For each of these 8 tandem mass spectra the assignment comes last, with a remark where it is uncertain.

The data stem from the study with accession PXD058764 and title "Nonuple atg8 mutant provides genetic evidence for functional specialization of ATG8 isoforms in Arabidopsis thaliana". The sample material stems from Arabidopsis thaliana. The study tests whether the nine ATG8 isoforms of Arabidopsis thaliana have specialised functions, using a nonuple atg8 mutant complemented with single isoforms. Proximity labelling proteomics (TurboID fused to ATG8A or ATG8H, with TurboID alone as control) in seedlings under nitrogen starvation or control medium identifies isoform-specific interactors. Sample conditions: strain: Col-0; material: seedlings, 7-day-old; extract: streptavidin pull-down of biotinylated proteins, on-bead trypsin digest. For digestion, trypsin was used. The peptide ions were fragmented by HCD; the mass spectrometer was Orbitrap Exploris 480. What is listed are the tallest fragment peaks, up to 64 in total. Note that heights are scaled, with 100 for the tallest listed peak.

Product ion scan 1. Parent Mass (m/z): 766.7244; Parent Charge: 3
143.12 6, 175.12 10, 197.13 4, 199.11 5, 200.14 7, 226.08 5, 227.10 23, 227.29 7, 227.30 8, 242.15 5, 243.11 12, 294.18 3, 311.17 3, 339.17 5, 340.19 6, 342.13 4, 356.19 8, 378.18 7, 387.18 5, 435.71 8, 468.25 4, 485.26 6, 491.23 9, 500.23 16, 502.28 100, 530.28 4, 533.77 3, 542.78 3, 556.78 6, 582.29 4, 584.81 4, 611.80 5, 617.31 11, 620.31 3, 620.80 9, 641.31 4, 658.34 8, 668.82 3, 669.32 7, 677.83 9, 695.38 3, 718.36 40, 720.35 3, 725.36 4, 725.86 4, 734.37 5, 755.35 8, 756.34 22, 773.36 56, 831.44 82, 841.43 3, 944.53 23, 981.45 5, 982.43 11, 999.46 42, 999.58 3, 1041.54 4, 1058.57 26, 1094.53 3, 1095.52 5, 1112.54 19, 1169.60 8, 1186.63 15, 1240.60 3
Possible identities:
  QAK[Methyl]GMQDPEIQNILTDPVMR | medium, 70%
Fragment assignments: 175.12 is y1 +R; 502.28 is y4 +PVM; 617.31 is y5 +D; 718.36 is y6 +T; 831.44 is y7 +L; 944.53 is y8 +I; 1058.57 is y9 +N; 1186.63 is y10 +Q; 530.28 is b5; 658.34 is b6 +Q; 773.36 is b7 +D; 387.18 is b7++; 435.71 is b8++ +P; 999.46 is b9 +E; 500.23 is b9++; 1112.54 is b10 +I; 556.78 is b10++; 1240.60 is b11 +Q; 620.80 is b11++; 677.83 is b12++ +N; 734.37 is b13++ +I; 841.43 is b15++ +LT; 485.26 is y4-NH3; 1041.54 is y9-NH3; 1169.60 is y10-NH3; 584.81 is y10-H2O++; 641.31 is b6-NH3; 755.35 is b7-H2O; 756.34 is b7-NH3; 378.18 is b7-H2O++; 981.45 is b9-H2O; 982.43 is b9-NH3; 491.23 is b9-H2O++; 1094.53 is b10-H2O; 1095.52 is b10-NH3; 611.80 is b11-H2O++; 668.82 is b12-H2O++; 669.32 is b12-NH3++; 725.36 is b13-H2O++; 725.86 is b13-NH3++; 197.13 is internal PV; 199.11 is internal PE-CO; 200.14 is internal K[Methyl]G; 227.10 is internal PE; 242.15 is internal IQ; 243.11 is internal QN; 340.19 is internal PEI; 342.13 is internal DPE; 356.19 is internal IQN; 468.25 is internal PEIQ; 582.29 is internal PEIQN; 695.38 is internal PEIQNI

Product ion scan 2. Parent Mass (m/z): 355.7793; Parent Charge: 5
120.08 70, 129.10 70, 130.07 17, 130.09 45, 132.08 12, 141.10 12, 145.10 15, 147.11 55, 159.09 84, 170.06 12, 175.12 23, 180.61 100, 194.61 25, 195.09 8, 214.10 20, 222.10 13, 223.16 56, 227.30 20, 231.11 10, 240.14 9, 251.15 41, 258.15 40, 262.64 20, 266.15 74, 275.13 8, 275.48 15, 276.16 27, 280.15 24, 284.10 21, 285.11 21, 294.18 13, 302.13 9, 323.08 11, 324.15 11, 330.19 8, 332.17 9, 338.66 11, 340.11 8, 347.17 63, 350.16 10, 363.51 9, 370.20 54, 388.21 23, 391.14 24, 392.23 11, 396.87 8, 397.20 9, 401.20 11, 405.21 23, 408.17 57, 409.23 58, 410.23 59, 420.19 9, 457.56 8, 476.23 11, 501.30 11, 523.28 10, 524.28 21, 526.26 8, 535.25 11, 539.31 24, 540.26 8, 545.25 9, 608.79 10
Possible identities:
  HIHIWHGS[Dehydrated]EHHQFK | low, 50%
  HIHIWHGSE[Dehydrated]HHQFK | low, 40%
The site of the modification is ambiguous.
Fragment assignments, assuming the first: 147.11 is y1 +K; 294.18 is y2 +F; 280.15 is y4++ +HQ; 476.23 is y8++; 363.51 is y9+++ +H; 251.15 is b2 +HI; 388.21 is b3 +H; 194.61 is b3++; 501.30 is b4 +I; 275.48 is b6+++ +WH; 540.26 is b9++ +GS[Dehydrated]E; 608.79 is b10++ +H; 129.10 is y1-H2O; 130.09 is y1-NH3; 405.21 is y3-NH3; 370.20 is b3-H2O; 223.16 is a2; 120.08 is Imm-F; 159.09 is Imm-W

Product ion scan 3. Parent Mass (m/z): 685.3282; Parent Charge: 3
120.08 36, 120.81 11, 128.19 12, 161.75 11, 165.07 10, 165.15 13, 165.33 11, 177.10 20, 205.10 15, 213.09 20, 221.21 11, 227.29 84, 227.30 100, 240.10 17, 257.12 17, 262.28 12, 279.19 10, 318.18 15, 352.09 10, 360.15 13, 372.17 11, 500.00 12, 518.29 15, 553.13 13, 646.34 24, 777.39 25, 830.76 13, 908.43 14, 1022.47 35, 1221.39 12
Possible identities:
  GFLQQPDFVNMMQEIQ[Deamidated]K | medium, 80%
  GFLQQPDFVNMMQ[Deamidated]EIQK | very low, 5%
The site of the modification is ambiguous.
Fragment assignments, assuming the first: 518.29 is y4; 646.34 is y5 +Q; 777.39 is y6 +M; 908.43 is y7 +M; 1022.47 is y8 +N; 205.10 is b2 +GF; 318.18 is b3 +L; 177.10 is a2; 360.15 is internal PDF; 120.08 is Imm-F

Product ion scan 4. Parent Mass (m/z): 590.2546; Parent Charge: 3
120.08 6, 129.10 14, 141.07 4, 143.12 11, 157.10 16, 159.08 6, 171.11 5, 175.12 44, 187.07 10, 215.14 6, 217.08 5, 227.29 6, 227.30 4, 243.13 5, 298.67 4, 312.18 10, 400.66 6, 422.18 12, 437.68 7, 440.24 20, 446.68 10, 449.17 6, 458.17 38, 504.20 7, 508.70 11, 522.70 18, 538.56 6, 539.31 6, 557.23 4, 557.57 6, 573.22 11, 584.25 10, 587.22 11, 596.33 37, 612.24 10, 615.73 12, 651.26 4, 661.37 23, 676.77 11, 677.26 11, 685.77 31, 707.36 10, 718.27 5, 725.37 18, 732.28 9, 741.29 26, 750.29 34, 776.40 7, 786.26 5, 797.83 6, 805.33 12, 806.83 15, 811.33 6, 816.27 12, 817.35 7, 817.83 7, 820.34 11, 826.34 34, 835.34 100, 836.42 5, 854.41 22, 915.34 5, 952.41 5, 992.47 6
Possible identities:
  VGIEFSEDEEGVQHR, carrying a potassium ion in place of a proton (+37.956 Da) at an undetermined site | fairly high, 90%
Fragment assignments: 175.12 is y1 +R; 312.18 is y2 +H; 440.24 is y3 +Q; 539.31 is y4 +V; 596.33 is y5 +G; 298.67 is y5++; 725.37 is y6 +E; 854.41 is y7 +E; 612.24 is y10++ +SE[Cation:K]D; 685.77 is y11++ +F; 750.29 is y12++ +E; 806.83 is y13++ +I; 835.34 is y14++ +G; 557.23 is y14+++; 157.10 is b2 +VG; 915.34 is b8; 797.83 is b14++; 707.36 is y6-H2O; 952.41 is y8-NH3; 676.77 is y11-H2O++; 677.26 is y11-NH3++; 741.29 is y12-H2O++; 826.34 is y14-H2O++; 129.10 is a2; 584.25 is prec-H2O+++; 143.12 is internal GI-CO; 159.08 is internal EG-CO; 171.11 is internal GI; 187.07 is internal EG; 215.14 is internal IE-CO; 243.13 is internal IE; 120.08 is Imm-F; 557.57 is y14+++ isotope

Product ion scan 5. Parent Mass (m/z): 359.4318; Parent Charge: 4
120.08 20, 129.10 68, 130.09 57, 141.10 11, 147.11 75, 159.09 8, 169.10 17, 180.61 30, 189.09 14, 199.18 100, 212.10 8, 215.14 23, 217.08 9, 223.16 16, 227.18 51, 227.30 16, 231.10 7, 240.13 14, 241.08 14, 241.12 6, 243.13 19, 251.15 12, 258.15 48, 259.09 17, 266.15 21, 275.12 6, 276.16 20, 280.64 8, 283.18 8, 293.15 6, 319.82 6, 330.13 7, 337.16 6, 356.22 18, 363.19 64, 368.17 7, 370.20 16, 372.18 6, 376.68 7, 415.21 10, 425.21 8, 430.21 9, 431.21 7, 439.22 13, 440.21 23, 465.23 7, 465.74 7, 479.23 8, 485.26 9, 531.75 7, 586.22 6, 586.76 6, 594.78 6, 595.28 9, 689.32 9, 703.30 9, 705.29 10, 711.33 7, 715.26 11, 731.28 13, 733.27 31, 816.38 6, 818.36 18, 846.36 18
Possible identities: unassigned

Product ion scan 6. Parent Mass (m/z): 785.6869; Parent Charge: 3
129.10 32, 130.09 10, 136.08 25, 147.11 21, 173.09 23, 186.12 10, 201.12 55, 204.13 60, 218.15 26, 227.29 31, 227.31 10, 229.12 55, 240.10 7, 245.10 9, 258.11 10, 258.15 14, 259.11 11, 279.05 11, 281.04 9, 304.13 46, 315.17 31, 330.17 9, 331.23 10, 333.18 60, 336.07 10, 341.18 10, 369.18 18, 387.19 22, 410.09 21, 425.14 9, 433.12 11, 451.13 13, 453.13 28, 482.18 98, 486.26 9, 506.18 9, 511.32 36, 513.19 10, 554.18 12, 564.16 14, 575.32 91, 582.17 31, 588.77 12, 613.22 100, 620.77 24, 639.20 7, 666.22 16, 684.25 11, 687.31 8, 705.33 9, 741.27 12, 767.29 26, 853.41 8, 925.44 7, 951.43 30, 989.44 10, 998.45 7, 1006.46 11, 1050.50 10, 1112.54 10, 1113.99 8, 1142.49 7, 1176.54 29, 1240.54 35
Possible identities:
  VETGVEQGDTVSM[Dioxidation]HYDPM[Oxidation]IAK | medium, 80%
  VETGVEQGDTVSM[Dioxidation]HYDP[Oxidation]MIAK | very low, 5%
The site of the modification is ambiguous.
Fragment assignments, assuming the first: 147.11 is y1 +K; 218.15 is y2 +A; 331.23 is y3 +I; 575.32 is y5 +PM[Oxidation]; 853.41 is y7 +YD; 1240.54 is y10 +SM[Dioxidation]H; 620.77 is y10++; 229.12 is b2 +VE; 330.17 is b3 +T; 387.19 is b4 +G; 486.26 is b5 +V; 129.10 is y1-H2O; 130.09 is y1-NH3; 511.32 is y5-CH4SO; 1176.54 is y10-CH4SO; 588.77 is y10-CH4SO++; 369.18 is b4-H2O; 998.45 is b10-H2O; 201.12 is a2; 258.15 is internal TGV; 136.08 is Imm-Y

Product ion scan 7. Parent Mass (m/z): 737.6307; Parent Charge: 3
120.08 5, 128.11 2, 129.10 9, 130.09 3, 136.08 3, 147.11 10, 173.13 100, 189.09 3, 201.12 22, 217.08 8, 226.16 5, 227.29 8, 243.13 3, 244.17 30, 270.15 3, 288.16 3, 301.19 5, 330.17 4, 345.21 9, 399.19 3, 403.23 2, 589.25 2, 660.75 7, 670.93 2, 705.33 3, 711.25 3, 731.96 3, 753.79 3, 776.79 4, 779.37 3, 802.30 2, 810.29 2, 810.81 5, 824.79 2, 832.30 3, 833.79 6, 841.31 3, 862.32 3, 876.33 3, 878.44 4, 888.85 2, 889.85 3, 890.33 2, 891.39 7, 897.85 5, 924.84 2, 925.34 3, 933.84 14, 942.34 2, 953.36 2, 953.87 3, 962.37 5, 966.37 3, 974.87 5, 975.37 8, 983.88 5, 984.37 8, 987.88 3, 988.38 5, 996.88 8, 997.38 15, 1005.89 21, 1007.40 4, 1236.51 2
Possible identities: not identified

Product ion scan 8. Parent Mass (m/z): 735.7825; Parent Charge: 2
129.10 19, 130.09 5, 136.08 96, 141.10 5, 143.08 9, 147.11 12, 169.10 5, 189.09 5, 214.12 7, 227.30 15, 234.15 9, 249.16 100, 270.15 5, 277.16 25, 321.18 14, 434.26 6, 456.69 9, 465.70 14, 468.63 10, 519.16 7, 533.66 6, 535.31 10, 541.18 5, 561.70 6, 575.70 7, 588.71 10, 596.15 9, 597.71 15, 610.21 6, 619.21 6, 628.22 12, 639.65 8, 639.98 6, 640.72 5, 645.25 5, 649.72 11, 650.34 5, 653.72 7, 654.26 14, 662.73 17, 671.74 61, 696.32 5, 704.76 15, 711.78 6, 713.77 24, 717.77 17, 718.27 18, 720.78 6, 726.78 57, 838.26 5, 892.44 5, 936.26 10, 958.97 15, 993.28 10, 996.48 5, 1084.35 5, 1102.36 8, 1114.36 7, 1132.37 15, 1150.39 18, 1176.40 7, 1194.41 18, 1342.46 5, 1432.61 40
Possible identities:
  YIC[Methylthio]DNQDTISSK, carrying a calcium ion in place of two protons (+37.947 Da) at an undetermined site | fairly high, 90%
Fragment assignments: 147.11 is y1 +K; 234.15 is y2 +S; 321.18 is y3 +S; 434.26 is y4 +I; 535.31 is y5 +T; 650.34 is y6 +D; 892.44 is y8 +NQ; 1194.41 is y10 +C[Methylthio]D[Cation:Ca]; 597.71 is y10++; 654.26 is y11++ +I; 277.16 is b2 +YI; 936.26 is b7; 1150.39 is b9 +TI; 129.10 is y1-H2O; 130.09 is y1-NH3; 1176.40 is y10-H2O; 588.71 is y10-H2O++; 645.25 is y11-H2O++; 1132.37 is b9-H2O; 249.16 is a2; 726.78 is prec-H2O++; 136.08 is Imm-Y